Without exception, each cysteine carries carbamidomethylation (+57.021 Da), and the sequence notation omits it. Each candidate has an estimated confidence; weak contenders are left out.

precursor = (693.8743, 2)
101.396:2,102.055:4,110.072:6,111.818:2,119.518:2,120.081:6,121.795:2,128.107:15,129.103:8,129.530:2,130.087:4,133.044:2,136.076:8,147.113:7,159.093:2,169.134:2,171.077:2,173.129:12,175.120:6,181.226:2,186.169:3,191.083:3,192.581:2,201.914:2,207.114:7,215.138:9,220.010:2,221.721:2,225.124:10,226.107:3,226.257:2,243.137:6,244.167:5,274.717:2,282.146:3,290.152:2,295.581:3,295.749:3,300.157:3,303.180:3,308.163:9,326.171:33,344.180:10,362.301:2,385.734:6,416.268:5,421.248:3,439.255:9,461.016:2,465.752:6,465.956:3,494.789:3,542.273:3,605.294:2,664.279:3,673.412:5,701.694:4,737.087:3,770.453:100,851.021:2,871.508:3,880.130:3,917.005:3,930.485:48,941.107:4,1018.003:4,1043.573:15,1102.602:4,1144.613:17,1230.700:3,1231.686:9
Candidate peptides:
  [+42.0106]-LSTLCPSAVLQR [0.99]
Modifications: acetylation on the N-terminus
Calculated monoisotopic mass: 1385.7337 Da
From protein: Cullin-associated NEDD8-dissociated protein 1 (CAND1, Q86VP6)
Location: 1130-1141
Identified fragments: 128.11 -> a1; 133.04 -> imm C(cam); 175.12 -> y1; 215.14 -> a2; 225.12 -> b2-H2O; 243.14 -> b2; 303.18 -> y2; 326.17 -> b3-H2O; 344.18 -> b3; 385.73 -> y7^2; 416.27 -> y3; 439.26 -> b4-H2O; 465.75 -> y8^2; 673.41 -> y6; 770.45 -> y7; 930.49 -> y8; 1043.57 -> y9; 1144.61 -> y10

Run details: The biological material was derived from Homo sapiens. The proteins underwent trypsin digestion. Fragmentation by HCD.